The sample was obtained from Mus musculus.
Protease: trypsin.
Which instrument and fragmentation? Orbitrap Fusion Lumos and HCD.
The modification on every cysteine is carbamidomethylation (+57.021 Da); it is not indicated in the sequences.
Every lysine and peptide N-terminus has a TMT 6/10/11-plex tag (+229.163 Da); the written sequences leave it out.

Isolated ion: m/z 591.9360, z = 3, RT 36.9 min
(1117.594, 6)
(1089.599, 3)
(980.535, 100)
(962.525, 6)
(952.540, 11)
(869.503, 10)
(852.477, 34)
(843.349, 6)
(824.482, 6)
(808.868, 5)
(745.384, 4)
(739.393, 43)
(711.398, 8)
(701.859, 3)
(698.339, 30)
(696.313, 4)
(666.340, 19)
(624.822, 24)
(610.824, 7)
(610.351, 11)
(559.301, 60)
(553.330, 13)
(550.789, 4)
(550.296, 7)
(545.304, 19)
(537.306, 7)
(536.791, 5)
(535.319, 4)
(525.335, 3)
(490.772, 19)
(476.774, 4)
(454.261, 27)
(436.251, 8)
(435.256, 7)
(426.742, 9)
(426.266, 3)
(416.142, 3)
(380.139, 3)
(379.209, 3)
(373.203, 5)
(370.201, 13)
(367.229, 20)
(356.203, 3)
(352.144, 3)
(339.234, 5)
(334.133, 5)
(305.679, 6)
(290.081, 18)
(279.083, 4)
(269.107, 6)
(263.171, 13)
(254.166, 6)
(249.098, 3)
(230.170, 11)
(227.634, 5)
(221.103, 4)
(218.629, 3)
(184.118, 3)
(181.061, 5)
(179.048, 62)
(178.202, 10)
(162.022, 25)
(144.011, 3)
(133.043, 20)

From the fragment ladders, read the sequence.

The precursor m/z of 591.9360 at charge 3+ translates to a neutral mass of 1772.786 Da.

Here is the b series, read from the N-terminus and starting from a proton (1.007):
b1 367.229: +366.222 = H with the terminal +229.16
b2 454.261: +87.032 = S
b3 553.330: +99.069 = V
b4 610.351: +57.021 = G
b5 739.393: +129.042 = E
b6 852.477: +113.084 = L/I
b7 980.535: +128.058 = Q
b8 1117.594: +137.059 = H
MH+ minus water minus the last b ion: 638.19 = a gap of unknown composition

Together the steps give HSVGELQH(638.19 Da), with each open stretch written as its mass. L is written for L/I.

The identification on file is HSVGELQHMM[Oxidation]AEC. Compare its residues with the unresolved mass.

638.19: MM[Oxidation]AEC[Carbamidomethyl], 638.186 by calculation
The peptide's calculated mass is 1772.785 Da.

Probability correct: 95%
Assignments: 133.043 [Imm-C(cam)], 179.048 [y1], 184.118 [b1++], 218.629 [b2-H2O++], 227.634 [b2++], 230.170 [tag ion], 269.107 [int. HM], 279.083 [int. MM[Oxidation]], 290.081 [y2-H2O], 305.679 [b4++], 339.234 [a1], 367.229 [b1], 370.201 [b5++], 379.209 [int. LQH], 416.142 [int. HMM[Oxidation]], 426.266 [a2], 426.742 [b6++], 436.251 [b2-H2O], 454.261 [b2], 490.772 [b7++], 525.335 [a3], 535.319 [b3-H2O], 550.296 [b8-H2O++], 550.789 [b8-NH3++], 553.330 [b3], 559.301 [b8++], 610.351 [b4], 624.822 [b9++], 698.339 [b10++], 711.398 [a5], 739.393 [b5], 824.482 [a6], 852.477 [b6], 952.540 [a7], 962.525 [b7-H2O], 980.535 [b7], 1089.599 [a8], 1117.594 [b8]